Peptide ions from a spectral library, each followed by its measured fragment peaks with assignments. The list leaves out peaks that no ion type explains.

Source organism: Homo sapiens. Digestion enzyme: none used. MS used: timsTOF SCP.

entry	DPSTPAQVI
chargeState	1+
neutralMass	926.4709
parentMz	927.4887
297.158[18] internal PAQ
359.235[4] y3
383.158[9] b4-18
396.228[24] internal PAQV
401.175[8] b4
480.215[6] b5-18
510.301[8] y5-17
527.322[100] y5
569.259[14] b6
610.359[3] y6-18
628.367[6] y6
669.323[7] a7
679.306[11] b7-18
697.318[43] b7
715.400[3] y7
768.388[3] a8
778.368[22] b8-18
796.385[64] b8
812.462[3] y8
Conf.: 99%

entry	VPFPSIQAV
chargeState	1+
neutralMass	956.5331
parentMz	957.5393
280.162[6] internal PSI-18
298.178[8] internal PSI
344.201[4] b3
413.259[3] a4
426.237[23] internal PSIQ
429.215[8] internal PFPS
441.253[4] b4
497.277[23] internal PSIQA
510.270[4] b5-18
528.282[23] b5
529.292[2] b5 13C
542.303[12] internal PFPSI
596.342[10] y6-18
597.338[3] y6-17
613.371[17] a6
614.352[100] y6
623.359[20] b6-18
641.365[41] b6
670.353[16] internal PFPSIQ
671.367[2] internal PFPSIQ 13C
761.423[23] y7
769.430[44] b7
840.462[20] b8
858.476[26] y8
939.544[13] precursor-18
Conf.: 99%

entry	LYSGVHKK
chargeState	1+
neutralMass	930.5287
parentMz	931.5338
266.165[16] internal HK
275.214[13] y2
381.189[17] internal SGVH
412.269[26] y3
568.361[15] y5
629.336[29] a6
655.386[85] y6
657.335[81] b6
785.434[100] b7
818.451[24] y7
913.545[16] precursor-18
Conf.: 99%

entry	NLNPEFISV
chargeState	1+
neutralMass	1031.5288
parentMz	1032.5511
228.129[8] b2
342.178[8] b3
348.190[11] internal FIS
374.174[8] internal PEF
454.231[16] internal LNPE
465.277[8] y4
487.259[21] internal PEFI
488.220[43] internal NPEF
540.274[8] a5
568.278[33] b5
691.372[100] y6
698.318[24] b6-17
715.346[46] b6
805.422[10] y7
811.402[11] b7-17
828.424[27] b7
Conf.: 99%